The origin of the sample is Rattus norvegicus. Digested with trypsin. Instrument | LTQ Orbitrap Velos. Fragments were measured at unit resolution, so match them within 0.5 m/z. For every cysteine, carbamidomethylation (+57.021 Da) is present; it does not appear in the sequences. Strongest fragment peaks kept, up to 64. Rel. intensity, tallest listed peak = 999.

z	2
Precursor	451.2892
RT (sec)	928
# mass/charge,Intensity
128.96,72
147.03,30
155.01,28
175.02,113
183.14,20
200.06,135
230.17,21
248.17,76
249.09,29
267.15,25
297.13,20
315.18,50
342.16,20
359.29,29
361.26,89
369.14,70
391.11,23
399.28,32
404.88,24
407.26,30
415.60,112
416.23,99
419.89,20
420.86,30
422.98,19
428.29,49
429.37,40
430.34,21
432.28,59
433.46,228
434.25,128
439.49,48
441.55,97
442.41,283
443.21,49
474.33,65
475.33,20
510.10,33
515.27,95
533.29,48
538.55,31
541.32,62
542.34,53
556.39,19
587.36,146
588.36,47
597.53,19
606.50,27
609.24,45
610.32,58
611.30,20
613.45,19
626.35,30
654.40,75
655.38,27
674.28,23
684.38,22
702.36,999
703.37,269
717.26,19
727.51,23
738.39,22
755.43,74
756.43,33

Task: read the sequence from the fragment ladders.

Precursor m/z 451.2892, charge 2+, neutral mass 900.564 Da.

y series | from C-terminus | start H2O + H+ (19.018):
y1 147.03: +128.01 = K/Q
y2 248.17: +101.14 = T
y3 361.26: +113.09 = L/I
y4 474.33: +113.07 = L/I
y5 587.36: +113.03 = L/I
y6 702.36: +115.00 = D
From the last y ion up to MH+: 199.21 = perhaps A + K/Q (order unknown)

The b series is read from the N-terminus and starts from a proton (1.007):
b2 200.06: +199.05 = perhaps A + K/Q (order unknown)
b3 315.18: +115.12 = D
b4 428.29: +113.11 = L/I
b5 541.32: +113.03 = L/I
b6 654.40: +113.08 = L/I
b7 755.43: +101.03 = T
Step from the final b ion to the whole peptide (MH+ - H2O): 128.13 = K/Q

These steps get as far as <199.05>DLLLT(K/Q), leaving the gaps open. L is written for L/I.

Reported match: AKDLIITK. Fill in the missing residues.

199.05: AK, 199.132 by calculation
Calculated mass 900.564 Da; observed 900.564 Da.

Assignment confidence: very high, 99%
Assigned peaks: 147.03 y1, 248.17 y2, 361.26 y3, 474.33 y4, 587.36 y5, 702.36 y6, 416.23 y7^2, 200.06 b2, 315.18 b3, 428.29 b4, 541.32 b5, 654.40 b6, 755.43 b7, 230.17 y2-18, 684.38 y6-18, 183.14 b2-17, 297.13 b3-18, 738.39 b7-17, 727.51 a7, 442.41 precursor-18^2, 475.33 y4 iso1, 588.36 y5 iso1, 655.38 b6 iso1, 703.37 y6 iso1, 756.43 b7 iso1